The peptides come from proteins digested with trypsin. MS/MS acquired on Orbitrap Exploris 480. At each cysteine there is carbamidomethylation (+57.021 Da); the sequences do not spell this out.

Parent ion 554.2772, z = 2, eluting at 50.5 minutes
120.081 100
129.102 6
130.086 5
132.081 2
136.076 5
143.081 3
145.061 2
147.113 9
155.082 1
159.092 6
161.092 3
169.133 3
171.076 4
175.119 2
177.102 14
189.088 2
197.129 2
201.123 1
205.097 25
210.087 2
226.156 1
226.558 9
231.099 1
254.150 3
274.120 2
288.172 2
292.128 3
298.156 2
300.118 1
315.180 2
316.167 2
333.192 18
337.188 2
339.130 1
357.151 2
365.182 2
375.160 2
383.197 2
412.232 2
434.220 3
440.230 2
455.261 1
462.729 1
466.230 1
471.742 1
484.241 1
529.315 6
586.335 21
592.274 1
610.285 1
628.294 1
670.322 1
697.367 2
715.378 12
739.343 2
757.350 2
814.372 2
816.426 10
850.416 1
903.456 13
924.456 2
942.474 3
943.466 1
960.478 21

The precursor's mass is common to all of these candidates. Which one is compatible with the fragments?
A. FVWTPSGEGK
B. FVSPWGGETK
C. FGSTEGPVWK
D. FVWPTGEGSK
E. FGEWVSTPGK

Choice C, FGSTEGPVWK.

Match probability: 99%
Peaks accounted for: imm F (120.08), y1-H2O (129.10), y1-NH3 (130.09), int GS (145.06), y1 (147.11), int GP (155.08), imm W (159.09), int ST-CO (161.09), int PV-CO (169.13), int ST-H2O (171.08), a2 (177.10), int ST (189.09), int PV (197.13), b2 (205.10), int TE (231.10), int GPV (254.15), b3-H2O (274.12), b3 (292.13), y2-H2O (315.18), y2-NH3 (316.17), y2 (333.19), int GPVW (440.23), y9-H2O++ (471.74), y4 (529.32), y5 (586.34), y6-H2O (697.37), y6 (715.38), b8-H2O (757.35), y7 (816.43), y8 (903.46), y9-H2O (942.47), y9 (960.48)